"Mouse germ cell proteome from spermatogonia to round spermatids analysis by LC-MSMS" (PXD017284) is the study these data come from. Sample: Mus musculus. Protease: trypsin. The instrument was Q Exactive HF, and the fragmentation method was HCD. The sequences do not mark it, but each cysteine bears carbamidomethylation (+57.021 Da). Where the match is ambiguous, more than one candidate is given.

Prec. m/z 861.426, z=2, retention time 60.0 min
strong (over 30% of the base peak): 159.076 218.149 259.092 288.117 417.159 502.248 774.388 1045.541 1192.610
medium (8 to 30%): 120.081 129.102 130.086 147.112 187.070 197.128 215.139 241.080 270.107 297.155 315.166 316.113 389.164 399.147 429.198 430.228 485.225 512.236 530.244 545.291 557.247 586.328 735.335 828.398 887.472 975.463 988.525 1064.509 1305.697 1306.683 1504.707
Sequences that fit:
#1 TGEEIFGTIGMRPN(deam)AK (confident, 99%)
PTMs: deamidation on N14
Elemental formula: C74H120N20O25S
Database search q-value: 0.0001
Organism: Mus musculus
Precursor neutral mass: 1720.837 Da
Labelled peaks:
  147.112 y1+
  218.149 y2+
  430.228 y4+
  586.328 y5+
  774.388 y7+
  887.472 y8+
  988.525 y9+
  1045.541 y10+
  1192.610 y11+
  1305.697 y12+
  159.076 b2+
  288.117 b3+
  417.159 b4+
  530.244 b5+
  1504.707 b14+
  129.102 y1-H2O+
  130.086 y1-NH3+
  315.166 y3-H2O+
  270.107 b3-H2O+
  399.147 b4-H2O+
  512.236 b5-H2O+
  389.164 a4+
  502.248 a5+
  187.070 internal GE
  197.128 internal TI-H2O
  215.139 internal TI
  241.080 internal EE-H2O
  259.092 internal EE
  316.113 internal GEE
  429.198 internal GEEI
  120.081 imm. F